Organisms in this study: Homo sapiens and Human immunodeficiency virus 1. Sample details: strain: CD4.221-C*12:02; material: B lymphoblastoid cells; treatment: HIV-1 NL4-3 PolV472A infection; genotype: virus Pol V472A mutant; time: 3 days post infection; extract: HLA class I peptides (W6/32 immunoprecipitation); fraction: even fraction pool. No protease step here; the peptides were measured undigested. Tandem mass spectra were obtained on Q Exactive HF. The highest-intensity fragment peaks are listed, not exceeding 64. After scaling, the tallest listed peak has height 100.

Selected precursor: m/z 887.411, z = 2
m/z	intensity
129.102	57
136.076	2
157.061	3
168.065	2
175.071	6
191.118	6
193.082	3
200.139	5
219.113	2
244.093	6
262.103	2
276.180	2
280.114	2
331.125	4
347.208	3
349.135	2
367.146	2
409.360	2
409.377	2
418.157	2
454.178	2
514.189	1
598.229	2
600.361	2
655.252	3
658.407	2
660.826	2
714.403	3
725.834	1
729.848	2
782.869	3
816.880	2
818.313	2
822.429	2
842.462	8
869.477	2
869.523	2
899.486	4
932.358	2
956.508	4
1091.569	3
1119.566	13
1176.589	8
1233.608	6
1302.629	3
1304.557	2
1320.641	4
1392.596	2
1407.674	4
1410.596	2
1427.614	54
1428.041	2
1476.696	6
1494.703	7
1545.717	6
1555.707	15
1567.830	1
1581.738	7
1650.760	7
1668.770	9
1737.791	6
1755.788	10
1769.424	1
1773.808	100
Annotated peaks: 193.082 [y2], 280.114 [y3], 367.146 [y4], 454.178 [y5], 598.229 [y7], 655.252 [y8], 818.313 [y9], 932.358 [y11], 1427.614 [y15], 1555.707 [y16], 219.113 [b2], 347.208 [b3], 600.361 [b5], 714.403 [b6], 842.462 [b7], 899.486 [b8], 956.508 [b9], 1119.566 [b10], 1176.589 [b11], 1233.608 [b12], 1320.641 [b13], 660.826 [b13++], 1407.674 [b14], 1494.703 [b15], 1581.738 [b16], 1668.770 [b17], 175.071 [y2-H2O], 262.103 [y3-H2O], 349.135 [y4-H2O], 1410.596 [y15-NH3], 1302.629 [b13-H2O], 1476.696 [b15-H2O], 1650.760 [b17-H2O], 191.118 [a2], 1091.569 [a10], 1773.808 [prec], 200.139 [AK internal], 136.076 [imm Y]
Call: FAKPRNQGGYGGSSSSSS - 99%
Molecular formula: C73H112N24O28
Bond coverage: 15 of 17
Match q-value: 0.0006
Order not fixed by the main ion series: F1-A2, P4-R5